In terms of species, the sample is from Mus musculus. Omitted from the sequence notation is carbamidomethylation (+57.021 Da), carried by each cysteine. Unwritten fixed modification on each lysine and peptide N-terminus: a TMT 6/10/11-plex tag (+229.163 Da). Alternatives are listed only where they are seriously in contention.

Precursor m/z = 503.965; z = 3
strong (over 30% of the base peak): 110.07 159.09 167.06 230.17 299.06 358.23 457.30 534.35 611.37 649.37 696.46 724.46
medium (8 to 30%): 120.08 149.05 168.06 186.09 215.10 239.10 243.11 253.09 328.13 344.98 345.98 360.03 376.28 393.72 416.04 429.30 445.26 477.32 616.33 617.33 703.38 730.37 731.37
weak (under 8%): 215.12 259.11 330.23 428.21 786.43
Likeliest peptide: QVPGLHN[Deamidated]GTK (confidence 99%)
Modifications: deamidation on N7
Calculated monoisotopic mass: 1508.8717 Da
Backbone bonds with an ion: 8 of 9
Protein: Protein kinase C-binding protein NELL2 (Nell2, Q61220)
Protein positions: 50-59
Precursor neutral mass: 1508.873 Da
Peaks accounted for:
  110.07 imm(H)
  230.17 tag ion
  253.09 HN[Deamidated] internal
  330.23 a1+
  358.23 b1+
  376.28 y1+
  393.72 y5++
  429.30 a2+
  457.30 b2+
  477.32 y2+
  534.35 y3+
  611.37 b4+
  649.37 y4+
  696.46 a5+
  724.46 b5+
  786.43 y5+